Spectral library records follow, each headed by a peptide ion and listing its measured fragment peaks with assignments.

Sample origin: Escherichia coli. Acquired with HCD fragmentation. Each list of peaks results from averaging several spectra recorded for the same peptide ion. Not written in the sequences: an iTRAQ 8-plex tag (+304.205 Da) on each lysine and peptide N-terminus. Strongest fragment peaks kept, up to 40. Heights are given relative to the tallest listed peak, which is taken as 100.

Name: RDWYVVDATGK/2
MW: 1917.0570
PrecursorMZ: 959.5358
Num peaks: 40
139.087 14
141.094 13
143.101 22
145.101 21
145.111 14
147.109 24
149.117 12
163.099 22
163.112 13
166.102 42
175.120 22
201.184 100
203.184 34
205.191 38
219.194 82
221.195 22
223.202 22
305.211 22 tag ion
323.221 32
451.317 25 y1
461.312 16 b1
508.340 25 y2
559.316 24 b2-NH3
576.341 39 b2
619.827 22 b7++
680.424 47 y4
795.453 15 y5
850.945 17
951.023 18 precursor-NH3++
961.492 16
1024.547 17 b5
1123.618 16 b6
1238.652 89 b7
1485.767 24
1595.842 14
1596.849 16
1597.814 12
1613.866 83
1699.865 23
1775.939 12
Chance of being right: 99%